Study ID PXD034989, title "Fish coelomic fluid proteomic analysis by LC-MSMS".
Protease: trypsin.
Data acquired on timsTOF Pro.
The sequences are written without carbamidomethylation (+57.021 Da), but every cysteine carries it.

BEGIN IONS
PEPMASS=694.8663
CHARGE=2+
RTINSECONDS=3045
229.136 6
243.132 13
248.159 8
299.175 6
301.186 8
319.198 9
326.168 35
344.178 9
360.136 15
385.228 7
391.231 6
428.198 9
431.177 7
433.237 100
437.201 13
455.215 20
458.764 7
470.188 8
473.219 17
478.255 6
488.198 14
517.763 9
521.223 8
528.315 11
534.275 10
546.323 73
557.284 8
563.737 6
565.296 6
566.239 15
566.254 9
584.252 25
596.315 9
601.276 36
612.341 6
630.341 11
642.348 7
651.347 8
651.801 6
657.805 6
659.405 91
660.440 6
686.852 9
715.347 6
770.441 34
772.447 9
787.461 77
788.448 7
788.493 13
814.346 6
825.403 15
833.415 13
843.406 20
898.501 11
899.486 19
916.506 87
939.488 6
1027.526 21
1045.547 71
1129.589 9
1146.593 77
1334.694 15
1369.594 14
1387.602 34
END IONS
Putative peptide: ELTEEQLINATK, confident
Modified residues: none
Molecular formula: C59H101N15O23
Theoretical neutral mass: 1387.7195 Da
Precursor mass error: -1.0 ppm
Explained intensity: 71%
Observed mass: 1387.718 Da
Interpreted peaks:
- 243.132: b2
- 248.159: y2
- 301.186: y3-H2O
- 319.198: y3
- 326.168: b3-H2O
- 344.178: b3
- 360.136: internal TEE
- 385.228: y7-H2O++
- 433.237: y4
- 455.215: b4-H2O
- 473.219: b4
- 488.198: internal TEEQ
- 528.315: y5-H2O
- 546.323: y5
- 584.252: b5-H2O
- 630.341: y11++
- 659.405: y6
- 770.441: y7-NH3
- 787.461: y7
- 825.403: b7-H2O
- 843.406: b7
- 898.501: y8-H2O
- 899.486: y8-NH3
- 916.506: y8
- 1027.526: y9-H2O
- 1045.547: y9
- 1146.593: y10